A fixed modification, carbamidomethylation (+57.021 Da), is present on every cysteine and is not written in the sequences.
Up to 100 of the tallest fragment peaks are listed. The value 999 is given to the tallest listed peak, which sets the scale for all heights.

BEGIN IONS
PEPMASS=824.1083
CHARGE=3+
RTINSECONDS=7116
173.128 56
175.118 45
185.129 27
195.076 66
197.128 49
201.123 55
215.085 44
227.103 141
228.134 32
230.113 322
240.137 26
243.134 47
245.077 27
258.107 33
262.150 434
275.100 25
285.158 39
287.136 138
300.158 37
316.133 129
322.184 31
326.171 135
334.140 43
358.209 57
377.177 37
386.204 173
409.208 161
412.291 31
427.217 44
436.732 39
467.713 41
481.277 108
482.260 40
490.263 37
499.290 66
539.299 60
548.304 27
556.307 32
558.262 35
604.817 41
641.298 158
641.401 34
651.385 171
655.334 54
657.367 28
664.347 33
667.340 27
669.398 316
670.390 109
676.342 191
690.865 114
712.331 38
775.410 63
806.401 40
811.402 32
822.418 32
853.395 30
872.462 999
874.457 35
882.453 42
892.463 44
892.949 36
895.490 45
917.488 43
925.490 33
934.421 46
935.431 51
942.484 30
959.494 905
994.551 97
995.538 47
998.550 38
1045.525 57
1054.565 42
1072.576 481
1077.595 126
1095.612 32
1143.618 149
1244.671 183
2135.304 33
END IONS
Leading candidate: TQGVLGLPEVTMTALSPVWLDSR
Confidence: very high, 99%
Also possible: n/a
Mods: none; Cleavages seen: 20 of 22; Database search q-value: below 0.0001; Protein match: Multifunctional conjugation protein TraI (traI, P14565); Taxon: Escherichia coli; Measured neutral mass: 2469.303 Da
Explained peaks:
mz,ion
872.462,y7
959.494,y8
1072.576,y9
262.150,y2
230.113,b2
669.398,b7
676.342,y5
1244.671,y11
386.204,b4
651.385,b7-H2O
1143.618,y10
227.103,int. PE
287.136,b3
326.171,int. PEV
316.133,int. TMT-H2O
1077.595,b11-H2O
481.277,b5-H2O
994.551,b10
499.290,b5
775.410,y6
358.209,a4
173.128,int. VT-CO
201.123,int. VT
197.128,int. PV
175.118,y1
895.490,b9
427.217,int. PEVT
892.463,y16-H2O^2
334.140,int. TMT
1054.565,y9-H2O
482.260,b5-NH3
285.158,int. QGV
436.732,y7^2
377.177,y3
490.263,y4
892.949,y16-NH3^2
558.262,int. PEVTM
641.401,a7
556.307,b6
1095.612,b11
942.484,y8-NH3
185.129,int. AL

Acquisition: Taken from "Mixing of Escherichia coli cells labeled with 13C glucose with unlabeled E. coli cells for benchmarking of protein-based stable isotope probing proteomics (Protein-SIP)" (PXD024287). Organism: Escherichia coli. The sample: strain: K-12; material: cell pellet; medium: M9 minimal medium with glucose. The protein sample was treated with trypsin for digestion. Instrument and fragmentation method: Q Exactive Plus, HCD.